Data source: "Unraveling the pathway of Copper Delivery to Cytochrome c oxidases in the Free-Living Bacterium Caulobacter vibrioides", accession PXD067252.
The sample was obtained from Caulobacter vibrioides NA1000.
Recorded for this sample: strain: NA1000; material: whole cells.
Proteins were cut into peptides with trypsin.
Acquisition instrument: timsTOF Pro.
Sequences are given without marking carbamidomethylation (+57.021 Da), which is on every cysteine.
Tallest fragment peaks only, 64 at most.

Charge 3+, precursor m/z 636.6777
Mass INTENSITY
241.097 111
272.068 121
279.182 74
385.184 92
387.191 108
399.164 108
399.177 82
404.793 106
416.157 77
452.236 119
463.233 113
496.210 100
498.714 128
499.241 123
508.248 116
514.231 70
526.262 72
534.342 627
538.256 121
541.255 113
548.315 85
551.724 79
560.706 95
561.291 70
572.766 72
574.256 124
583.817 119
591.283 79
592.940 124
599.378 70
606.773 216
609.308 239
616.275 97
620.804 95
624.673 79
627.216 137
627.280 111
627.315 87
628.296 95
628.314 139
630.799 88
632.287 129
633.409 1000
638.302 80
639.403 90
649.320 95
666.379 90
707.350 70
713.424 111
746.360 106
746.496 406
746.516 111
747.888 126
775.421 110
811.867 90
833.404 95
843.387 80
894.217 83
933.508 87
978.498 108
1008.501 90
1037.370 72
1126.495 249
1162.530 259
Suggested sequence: LPNNSTPYSSTIVFLVR
How sure: 90%
Alternative assignments: none in contention
Mods: none
Elemental formula: C87H138N22O26
Mass error: -2.1 ppm
Bonds covered: 5 of 16
Source protein: ABC-type sulfate transport system, periplasmic component (CCNA_00288, A0A0H3C475)
Residues: 125-141
Taxon: Caulobacter vibrioides
Fragment assignments:
- y5, 633.409
- y4, 534.342
- y6, 746.496
- b11, 1162.530
- b6-H2O, 609.308
- b5-H2O, 508.248
- internal PYSSTI, 649.320
- b6, 627.315
- b5, 526.262